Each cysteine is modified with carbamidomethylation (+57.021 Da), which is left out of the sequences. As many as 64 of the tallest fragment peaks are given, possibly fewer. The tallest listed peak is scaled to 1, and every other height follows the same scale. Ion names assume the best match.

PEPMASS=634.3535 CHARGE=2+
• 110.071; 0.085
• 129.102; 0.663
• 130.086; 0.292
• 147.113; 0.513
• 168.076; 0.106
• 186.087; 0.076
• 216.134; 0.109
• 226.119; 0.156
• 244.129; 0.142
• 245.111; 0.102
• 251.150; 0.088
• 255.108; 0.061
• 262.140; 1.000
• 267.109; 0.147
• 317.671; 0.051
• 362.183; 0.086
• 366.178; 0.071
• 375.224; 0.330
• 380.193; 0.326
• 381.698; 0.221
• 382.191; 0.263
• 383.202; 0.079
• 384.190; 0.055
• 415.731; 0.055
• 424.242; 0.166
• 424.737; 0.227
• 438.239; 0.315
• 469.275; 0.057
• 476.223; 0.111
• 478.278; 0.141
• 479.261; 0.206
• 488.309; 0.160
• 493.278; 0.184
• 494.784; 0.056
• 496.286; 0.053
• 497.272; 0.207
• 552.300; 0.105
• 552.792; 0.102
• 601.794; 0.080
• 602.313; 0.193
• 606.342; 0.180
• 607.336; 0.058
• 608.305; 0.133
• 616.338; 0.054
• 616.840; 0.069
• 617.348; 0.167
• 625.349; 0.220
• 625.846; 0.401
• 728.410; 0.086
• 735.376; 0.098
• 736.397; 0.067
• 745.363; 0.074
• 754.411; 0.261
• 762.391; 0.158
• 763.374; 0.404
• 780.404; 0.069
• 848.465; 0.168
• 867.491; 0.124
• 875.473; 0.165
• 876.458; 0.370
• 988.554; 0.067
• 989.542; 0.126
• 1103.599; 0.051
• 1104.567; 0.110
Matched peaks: 110.071: imm(H); 129.102: y1-H2O; 130.086: y1-NH3; 147.113: y1; 168.076: b2-H2O; 186.087: b2; 216.134: int. SK; 244.129: y2-H2O; 245.111: y2-NH3; 251.150: int. LH; 255.108: b3-H2O; 262.140: y2; 267.109: int. HE; 317.671: b6-NH3++; 362.183: int. LHE-H2O; 375.224: y3; 380.193: int. LHE; 381.698: b7-H2O++; 382.191: b7-NH3++; 383.202: b4-H2O; 384.190: b4-NH3; 438.239: b8-H2O++; 488.309: y4; 493.278: int. LHEI; 494.784: b9-H2O++; 496.286: b5-H2O; 497.272: b5-NH3; 552.300: b10-H2O++; 552.792: b10-NH3++; 617.348: y5; 625.349: precursor-H2O++; 625.846: precursor-NH3++; 736.397: y6-H2O; 754.411: y6; 762.391: b7-H2O; 763.374: b7-NH3; 780.404: b7; 867.491: y7; 875.473: b8-H2O; 876.458: b8-NH3; 988.554: b9-H2O; 989.542: b9-NH3; 1103.599: b10-H2O; 1104.567: b10-NH3
Hits:
1. QGSKLHEIIDK (confidence 99%)
Modified residues: none | Calculated mass: 1266.6932 Da | Intensity explained: 79% | Order not shown by the fragments: Q1-G2, S3-K4

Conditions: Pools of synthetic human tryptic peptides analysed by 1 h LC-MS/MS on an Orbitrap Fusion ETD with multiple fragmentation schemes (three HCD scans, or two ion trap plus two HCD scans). Experimental condition: run type: standard. The technique used to fragment the peptides was HCD. Material: synthetic peptides.